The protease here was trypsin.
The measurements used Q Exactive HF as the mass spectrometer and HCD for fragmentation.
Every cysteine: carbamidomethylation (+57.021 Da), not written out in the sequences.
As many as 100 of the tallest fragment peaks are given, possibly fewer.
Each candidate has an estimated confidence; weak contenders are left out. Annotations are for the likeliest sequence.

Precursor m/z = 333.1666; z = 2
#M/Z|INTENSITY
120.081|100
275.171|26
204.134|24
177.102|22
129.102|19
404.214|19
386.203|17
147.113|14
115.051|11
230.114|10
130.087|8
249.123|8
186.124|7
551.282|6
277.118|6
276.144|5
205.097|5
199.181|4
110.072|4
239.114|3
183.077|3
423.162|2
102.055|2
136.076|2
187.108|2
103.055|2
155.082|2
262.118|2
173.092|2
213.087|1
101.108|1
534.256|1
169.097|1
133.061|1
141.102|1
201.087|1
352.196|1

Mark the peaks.
120.081 imm(F)
275.171 y3+
204.134 y2+
177.102 int GF-CO
129.102 y1-H2O+
404.214 y4+
386.203 y4-H2O+
147.113 y1+
115.051 b2+
130.087 y1-NH3+
249.123 int FE-CO
186.124 y2-H2O+
551.282 y5+
277.118 int FE
276.144 y5++
205.097 int GF
183.077 int EA-H2O
102.055 imm(E)
187.108 y2-NH3+
262.118 b3+
173.092 int EA-CO
101.108 imm(K)
534.256 y5-NH3+
201.087 int EA

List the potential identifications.
GGFEAGK [firm, 99%]

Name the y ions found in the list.
y1, y2, y3, y4 and y5.

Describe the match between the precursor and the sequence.
From the calculated m/z, 333.1663, an error of +0.9 ppm follows.